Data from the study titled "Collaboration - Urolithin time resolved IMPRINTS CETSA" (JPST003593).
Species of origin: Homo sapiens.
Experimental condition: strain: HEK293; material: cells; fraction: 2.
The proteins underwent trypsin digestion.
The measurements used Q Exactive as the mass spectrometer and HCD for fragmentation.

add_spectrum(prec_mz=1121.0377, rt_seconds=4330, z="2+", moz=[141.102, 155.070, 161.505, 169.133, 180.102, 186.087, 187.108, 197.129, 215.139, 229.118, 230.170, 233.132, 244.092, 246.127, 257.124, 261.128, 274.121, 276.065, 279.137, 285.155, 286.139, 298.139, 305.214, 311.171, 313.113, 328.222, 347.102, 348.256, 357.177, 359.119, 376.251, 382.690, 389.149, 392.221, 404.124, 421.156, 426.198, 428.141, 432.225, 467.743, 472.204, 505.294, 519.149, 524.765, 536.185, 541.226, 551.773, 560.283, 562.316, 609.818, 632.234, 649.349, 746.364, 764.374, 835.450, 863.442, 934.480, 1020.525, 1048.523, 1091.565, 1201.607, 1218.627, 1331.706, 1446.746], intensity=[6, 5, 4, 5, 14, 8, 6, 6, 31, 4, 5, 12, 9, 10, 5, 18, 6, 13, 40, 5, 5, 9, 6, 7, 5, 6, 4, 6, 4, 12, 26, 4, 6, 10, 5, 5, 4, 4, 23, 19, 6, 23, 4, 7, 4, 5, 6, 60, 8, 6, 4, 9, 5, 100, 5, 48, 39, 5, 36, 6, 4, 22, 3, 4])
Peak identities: 279.137 = y2 | 392.221 = y3 | 376.251 = b1 | 505.294 = b2 | 562.316 = b3 | 649.349 = b4 | 764.374 = b5 | 863.442 = b6 | 934.480 = b7 | 1048.523 = b8 | 1218.627 = b10 | 1331.706 = b11 | 1446.746 = b12 | 215.139 = y2-CH4SO | 261.128 = y2-H2O | 328.222 = y3-CH4SO | 746.364 = b5-H2O | 1201.607 = b10-NH3 | 348.256 = a1 | 835.450 = a6 | 1020.525 = a8 | 186.087 = internal-AN | 229.118 = internal-LD | 244.092 = internal-DGA | 246.127 = internal-C[+57.0215]I-CO | 257.124 = internal-ANA | 274.121 = internal-C[+57.0215]I | 276.065 = internal-DC[+57.0215] | 285.155 = internal-VAN | 286.139 = internal-DVA | 347.102 = internal-ADC[+57.0215] | 357.177 = internal-LDGA | 359.119 = internal-DGAD | 389.149 = internal-DC[+57.0215]I | 404.124 = internal-GADC[+57.0215] | 421.156 = internal-C[+57.0215]IM[+15.9949] | 536.185 = internal-DC[+57.0215]IM[+15.9949] | 305.214 = whole tag
Top candidate: [+304.2071]-AEGSDVANAVLDGADC[+57.0215]IM[+15.9949]L (secure)
Mods: a TMTpro tag on the N-terminus, carbamidomethylation on C16 and oxidation on M18
Formula: C86[13C]7H154N22[15N]2O35S2
Mass error: -0.8 ppm
Share of listed intensity explained: 70%
Bonds covered: 13 of 18
Source protein: Pyruvate kinase PKM (PKM, P14618)
Taxon: Homo sapiens
Neutral mass: 2240.061 Da
Termini: one end was not made by the enzyme
Residues the ladder does not order: A9-V10, G13-C16, M18-L19